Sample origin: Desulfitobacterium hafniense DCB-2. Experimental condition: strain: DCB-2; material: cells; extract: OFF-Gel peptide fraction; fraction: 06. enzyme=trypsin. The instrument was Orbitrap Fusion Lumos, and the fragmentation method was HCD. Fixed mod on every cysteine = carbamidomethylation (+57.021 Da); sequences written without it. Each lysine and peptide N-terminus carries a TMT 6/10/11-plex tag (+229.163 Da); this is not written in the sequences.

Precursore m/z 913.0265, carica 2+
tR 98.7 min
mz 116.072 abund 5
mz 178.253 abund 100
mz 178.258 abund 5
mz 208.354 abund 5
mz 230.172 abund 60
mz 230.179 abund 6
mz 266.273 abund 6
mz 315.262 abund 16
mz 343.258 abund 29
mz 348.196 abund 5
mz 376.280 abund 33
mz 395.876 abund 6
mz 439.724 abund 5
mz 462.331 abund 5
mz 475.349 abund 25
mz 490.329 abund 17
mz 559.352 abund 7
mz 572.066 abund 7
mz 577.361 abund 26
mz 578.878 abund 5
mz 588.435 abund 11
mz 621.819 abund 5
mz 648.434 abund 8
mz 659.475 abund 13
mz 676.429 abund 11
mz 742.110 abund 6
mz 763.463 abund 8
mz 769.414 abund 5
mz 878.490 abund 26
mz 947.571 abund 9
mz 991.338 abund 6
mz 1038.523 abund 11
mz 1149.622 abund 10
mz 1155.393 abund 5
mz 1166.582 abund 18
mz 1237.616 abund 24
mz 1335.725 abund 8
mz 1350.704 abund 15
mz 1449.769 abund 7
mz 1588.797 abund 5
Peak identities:
y1: 376.280
y2: 475.349
y3: 588.435
y4: 659.475
y6: 947.571
y8: 1149.622
y10: 1335.725
b1: 343.258
b2: 490.329
b3: 577.361
b4: 676.429
b5: 763.463
b6: 878.490
b7: 1038.523
b8: 1166.582
b9: 1237.616
b10: 1350.704
b11: 1449.769
b3-H2O: 559.352
a1: 315.262
a2: 462.331
a4: 648.434
cleaved tag: 230.172
Sequence: LFSVSDCQAIVK
Match confidence: very strong
Chemical formula: C76[13C]8H139N17[15N]2O23S | Intensity explained: 68% | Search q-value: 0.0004 | Protein's organism: Desulfitobacterium hafniense | Precursor neutral mass: 1824.038 Da | Residues whose order the peaks leave open: none